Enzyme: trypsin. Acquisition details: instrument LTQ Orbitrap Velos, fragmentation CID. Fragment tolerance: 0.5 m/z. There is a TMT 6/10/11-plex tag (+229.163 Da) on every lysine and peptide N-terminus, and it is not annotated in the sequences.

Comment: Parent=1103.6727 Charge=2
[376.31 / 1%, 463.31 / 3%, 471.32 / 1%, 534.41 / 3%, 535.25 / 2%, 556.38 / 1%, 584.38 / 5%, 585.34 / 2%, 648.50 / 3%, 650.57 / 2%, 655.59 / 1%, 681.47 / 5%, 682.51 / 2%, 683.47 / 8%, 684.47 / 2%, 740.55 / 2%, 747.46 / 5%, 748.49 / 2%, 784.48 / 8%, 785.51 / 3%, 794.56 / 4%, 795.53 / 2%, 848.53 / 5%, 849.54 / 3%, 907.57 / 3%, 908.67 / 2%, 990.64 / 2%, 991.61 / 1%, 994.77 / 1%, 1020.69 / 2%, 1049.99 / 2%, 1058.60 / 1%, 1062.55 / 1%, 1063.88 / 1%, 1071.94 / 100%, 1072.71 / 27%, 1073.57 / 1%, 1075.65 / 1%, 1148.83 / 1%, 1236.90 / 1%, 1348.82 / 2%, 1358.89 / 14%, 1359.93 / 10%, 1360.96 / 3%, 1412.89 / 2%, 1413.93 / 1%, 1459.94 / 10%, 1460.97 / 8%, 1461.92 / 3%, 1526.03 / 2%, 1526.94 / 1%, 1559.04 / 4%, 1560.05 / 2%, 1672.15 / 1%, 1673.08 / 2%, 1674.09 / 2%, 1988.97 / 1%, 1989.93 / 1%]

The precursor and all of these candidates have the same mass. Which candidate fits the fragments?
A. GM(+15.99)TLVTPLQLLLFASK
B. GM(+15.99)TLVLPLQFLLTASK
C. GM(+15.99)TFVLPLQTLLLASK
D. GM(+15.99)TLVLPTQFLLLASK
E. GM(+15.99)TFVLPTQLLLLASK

A. b and y ions matched to peaks: 20 for A, 11 for B, 9 for C, 14 for D and 9 for E.

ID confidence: firm
Interpreted peaks: 1358.89 y10, 1359.93 y10 M+1, 1459.94 y11, 1460.97 y11 M+1, 848.53 b6, 681.47 y4, 747.46 b5, 1559.04 y12, 794.56 y5, 648.50 b4, 849.54 b6 M+1, 534.41 y3, 907.57 y6, 463.31 y2, 1560.05 y12 M+1, 1020.69 y7, 1412.89 b11, 795.53 y5 M+1, 1674.09 b13 M+1, 1673.08 b13, 908.67 y6 M+1, 748.49 b5 M+1, 682.51 y4 M+1, 1413.93 b11 M+1, 376.31 y1